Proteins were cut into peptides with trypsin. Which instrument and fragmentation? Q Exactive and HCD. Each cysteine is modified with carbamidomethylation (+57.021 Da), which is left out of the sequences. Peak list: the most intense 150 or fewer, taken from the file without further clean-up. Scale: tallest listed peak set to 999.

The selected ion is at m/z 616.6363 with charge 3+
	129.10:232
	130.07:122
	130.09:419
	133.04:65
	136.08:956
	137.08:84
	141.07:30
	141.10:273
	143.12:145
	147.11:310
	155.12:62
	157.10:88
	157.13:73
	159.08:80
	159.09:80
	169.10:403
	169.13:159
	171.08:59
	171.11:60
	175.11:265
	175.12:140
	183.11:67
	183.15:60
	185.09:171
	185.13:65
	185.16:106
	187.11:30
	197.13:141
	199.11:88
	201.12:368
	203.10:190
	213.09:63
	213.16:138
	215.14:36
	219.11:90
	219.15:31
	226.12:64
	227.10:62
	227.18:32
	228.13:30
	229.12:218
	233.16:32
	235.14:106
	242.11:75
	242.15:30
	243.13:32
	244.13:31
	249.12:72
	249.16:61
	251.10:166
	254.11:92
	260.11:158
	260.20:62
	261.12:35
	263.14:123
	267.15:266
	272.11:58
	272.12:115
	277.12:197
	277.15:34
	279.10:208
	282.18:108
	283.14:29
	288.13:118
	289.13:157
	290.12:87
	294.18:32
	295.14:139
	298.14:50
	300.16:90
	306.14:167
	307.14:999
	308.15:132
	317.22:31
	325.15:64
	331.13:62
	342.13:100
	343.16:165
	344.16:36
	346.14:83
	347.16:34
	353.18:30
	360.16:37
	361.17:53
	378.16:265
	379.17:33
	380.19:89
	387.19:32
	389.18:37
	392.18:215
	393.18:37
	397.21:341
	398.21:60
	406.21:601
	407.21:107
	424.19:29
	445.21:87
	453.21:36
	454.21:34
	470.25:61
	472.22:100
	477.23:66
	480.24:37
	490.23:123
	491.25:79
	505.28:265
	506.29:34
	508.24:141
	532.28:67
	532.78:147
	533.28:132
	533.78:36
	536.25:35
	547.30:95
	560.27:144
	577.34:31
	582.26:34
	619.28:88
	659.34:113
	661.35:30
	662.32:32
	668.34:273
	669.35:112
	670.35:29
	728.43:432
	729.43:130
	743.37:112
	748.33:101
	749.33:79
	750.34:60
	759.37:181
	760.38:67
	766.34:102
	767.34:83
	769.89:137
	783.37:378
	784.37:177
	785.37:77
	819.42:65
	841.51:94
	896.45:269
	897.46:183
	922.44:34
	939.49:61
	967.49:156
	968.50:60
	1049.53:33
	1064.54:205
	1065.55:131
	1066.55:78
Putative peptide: TTSAFFEPALDYVVCK
How sure: 99%
Other possibilities: none
Formula: C85H126N18O26S | Mass error: +3.2 ppm | Cleavages seen: 12 of 15 | Residues whose order the peaks leave open: S3-A4, F6-E7
Assigned peaks: {"129.10": "y1-H2O", "130.09": "y1-NH3", "133.04": "immonium C(cam)", "136.08": "immonium Y", "137.08": "immonium Y M+1", "141.07": "int SA-H2O", "141.10": "int PA-CO", "147.11": "y1", "157.13": "int AL-CO", "159.08": "int SA", "169.10": "int PA", "175.11": "a2", "185.09": "b2-H2O", "185.13": "int AL", "199.11": "int EP-CO", "201.12": "int LD-CO", "203.10": "b2", "219.11": "int AF", "227.10": "int EP", "229.12": "int LD", "235.14": "int YV-CO", "249.12": "int FE-CO", "251.10": "int DY-CO", "260.11": "int VC", "263.14": "int YV", "267.15": "int FF-CO", "272.12": "b3-H2O", "277.12": "int FE", "279.10": "int DY", "282.18": "int PAL", "288.13": "int SAF-H2O", "289.13": "y2-H2O", "290.12": "y2-NH3", "295.14": "int FF", "298.14": "int EPA", "300.16": "int ALD", "306.14": "int SAF", "307.14": "y2", "308.15": "y2 M+1", "343.16": "b4-H2O", "344.16": "b4-H2O M+1", "361.17": "b4", "378.16": "int DYV", "379.17": "int DYV M+1", "389.18": "y3-NH3", "392.18": "int LDY", "393.18": "int LDY M+1", "397.21": "int PALD", "398.21": "int PALD M+1", "406.21": "y3", "407.21": "y3 M+1", "424.19": "int FFE", "445.21": "int FEPA", "453.21": "int SAFF", "477.23": "int DYVV", "480.24": "a5", "490.23": "b5-H2O", "491.25": "int LDYV", "505.28": "y4", "506.29": "y4 M+1", "508.24": "b5", "532.78": "y9++", "533.28": "y9++ M+1", "533.78": "y9++ M+2", "560.27": "int PALDY", "659.34": "int PALDYV", "662.32": "y11-NH3++", "668.34": "y5", "669.35": "y5 M+1", "670.35": "y5 M+2", "766.34": "b7-H2O", "767.34": "b7-H2O M+1", "783.37": "y6", "784.37": "y6 M+1", "896.45": "y7", "897.46": "y7 M+1", "967.49": "y8", "968.50": "y8 M+1", "1064.54": "y9", "1065.55": "y9 M+1", "1066.55": "y9 M+2"}